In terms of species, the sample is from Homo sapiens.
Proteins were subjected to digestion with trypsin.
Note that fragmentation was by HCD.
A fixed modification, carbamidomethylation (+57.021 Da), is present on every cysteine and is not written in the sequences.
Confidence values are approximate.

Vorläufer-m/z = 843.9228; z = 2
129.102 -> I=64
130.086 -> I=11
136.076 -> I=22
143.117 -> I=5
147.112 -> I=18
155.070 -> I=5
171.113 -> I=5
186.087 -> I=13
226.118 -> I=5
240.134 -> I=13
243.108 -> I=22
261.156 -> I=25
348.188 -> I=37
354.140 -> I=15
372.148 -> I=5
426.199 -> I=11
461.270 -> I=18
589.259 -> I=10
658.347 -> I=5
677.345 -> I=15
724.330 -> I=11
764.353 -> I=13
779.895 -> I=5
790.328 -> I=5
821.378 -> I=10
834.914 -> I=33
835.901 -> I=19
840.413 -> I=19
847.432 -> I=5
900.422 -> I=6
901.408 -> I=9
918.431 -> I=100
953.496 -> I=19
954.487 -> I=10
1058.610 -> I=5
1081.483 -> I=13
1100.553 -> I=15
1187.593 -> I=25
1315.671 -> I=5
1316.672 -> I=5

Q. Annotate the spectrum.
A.
ion	m/z
y1	147.112
y2	261.156
y3	348.188
y4	461.270
y6	677.345
y7	840.413
y8	953.496
y9	1100.553
y10	1187.593
y11	1315.671
y11²⁺	658.347
b4	372.148
b8	847.432
y1-H2O	129.102
y1-NH3	130.086
b4-H2O	354.140
p-H2O²⁺	834.914
GQ internal	186.087
GGQ internal	243.108
immonium Y	136.076
y11 isotope	1316.672

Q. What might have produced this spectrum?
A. {"EGGQKSFLYSELSNK": 0.99}

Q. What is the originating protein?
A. A-kinase anchor protein 4 (AKAP4, Q5JQC9), residues 295 to 309.

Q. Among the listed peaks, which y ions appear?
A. y1, y2, y3, y4, y6, y7, y8, y9, y10 and y11.

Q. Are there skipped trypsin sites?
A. Yes: after K5 (1 in all).